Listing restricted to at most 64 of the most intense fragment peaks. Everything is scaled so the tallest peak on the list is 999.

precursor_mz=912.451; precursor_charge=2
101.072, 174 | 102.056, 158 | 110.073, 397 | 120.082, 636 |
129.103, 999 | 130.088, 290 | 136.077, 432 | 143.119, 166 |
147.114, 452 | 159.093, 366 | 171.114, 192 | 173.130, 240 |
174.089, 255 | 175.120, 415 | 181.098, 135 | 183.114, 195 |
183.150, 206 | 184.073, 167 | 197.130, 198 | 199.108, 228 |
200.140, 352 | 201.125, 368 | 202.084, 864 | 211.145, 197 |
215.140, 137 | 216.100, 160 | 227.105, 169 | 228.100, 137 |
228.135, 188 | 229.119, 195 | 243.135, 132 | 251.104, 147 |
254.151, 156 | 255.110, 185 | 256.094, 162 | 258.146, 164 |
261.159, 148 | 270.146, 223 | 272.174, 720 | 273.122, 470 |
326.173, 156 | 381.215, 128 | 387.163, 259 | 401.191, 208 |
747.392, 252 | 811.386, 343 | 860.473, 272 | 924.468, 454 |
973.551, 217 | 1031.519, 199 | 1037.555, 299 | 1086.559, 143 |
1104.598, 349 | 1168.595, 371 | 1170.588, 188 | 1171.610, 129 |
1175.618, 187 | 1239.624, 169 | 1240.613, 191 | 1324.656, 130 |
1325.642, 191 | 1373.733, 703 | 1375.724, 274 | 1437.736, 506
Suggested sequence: NSANPTAMILSSAM[Oxidation]MLR, tentative, 55% or NSANPTAMILSSAMM[Oxidation]LR, tentative, 45%
Same sequence; the site is what is uncertain.
Organism: Candida albicans
Peak identities (top candidate): 174.089 a2, 175.120 y1, 184.073 b2-H2O, 202.084 b2, 255.110 b3-H2O, 256.094 b3-NH3, 270.146 internal PTA, 273.122 b3, 387.163 b4, 401.191 internal PTAM, 811.386 y7, 860.473 y8-CH4SO, 924.468 y8, 973.551 y9-CH4SO, 1037.555 y9, 1104.598 y10-CH4SO, 1168.595 y10, 1239.624 y11, 1240.613 b13-H2O, 1373.733 y13-CH4SO, 1437.736 y13

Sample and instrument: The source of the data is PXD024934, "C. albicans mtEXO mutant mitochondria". The sample was obtained from Candida albicans. Proteolysis: trypsin. Recorded with HCD fragmentation (instrument: LTQ Orbitrap Elite).